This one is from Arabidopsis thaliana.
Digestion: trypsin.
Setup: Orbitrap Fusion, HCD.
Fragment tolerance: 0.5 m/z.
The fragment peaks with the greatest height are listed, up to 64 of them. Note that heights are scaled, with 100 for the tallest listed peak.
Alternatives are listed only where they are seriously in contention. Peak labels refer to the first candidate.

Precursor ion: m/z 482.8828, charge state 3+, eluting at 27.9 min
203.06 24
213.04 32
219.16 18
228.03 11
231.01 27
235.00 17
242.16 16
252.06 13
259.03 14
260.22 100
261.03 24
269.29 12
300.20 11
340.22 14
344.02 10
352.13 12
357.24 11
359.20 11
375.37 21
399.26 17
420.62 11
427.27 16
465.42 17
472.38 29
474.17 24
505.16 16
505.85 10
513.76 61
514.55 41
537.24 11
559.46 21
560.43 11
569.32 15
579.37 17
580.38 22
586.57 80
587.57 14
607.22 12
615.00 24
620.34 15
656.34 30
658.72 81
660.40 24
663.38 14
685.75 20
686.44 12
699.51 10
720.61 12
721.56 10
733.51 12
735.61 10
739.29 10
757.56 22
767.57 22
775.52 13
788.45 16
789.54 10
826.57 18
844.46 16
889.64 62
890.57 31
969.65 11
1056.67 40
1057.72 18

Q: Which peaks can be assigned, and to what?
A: y2+ = 260.22; y3+ = 375.37; y4+ = 472.38; y5+ = 559.46; y6+ = 660.40; y7+ = 775.52; y8+ = 889.64; y9++ = 513.76; y10++ = 579.37; y11++ = 615.00; y12++ = 658.72; b2+ = 219.16; y5+ iso1 = 560.43; y8+ iso1 = 890.57

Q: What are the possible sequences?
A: MSAMHNDTSPDLK - confident

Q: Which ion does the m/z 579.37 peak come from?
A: That's y10++ at m/z 579.37, in other words the last 10 residues (MHNDTSPDLK), charge 2+.

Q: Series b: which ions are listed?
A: b2.

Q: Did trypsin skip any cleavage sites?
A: Zero missed sites.

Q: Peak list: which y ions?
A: y2, y3, y4, y5, y6, y7, y8, y9, y10, y11 and y12.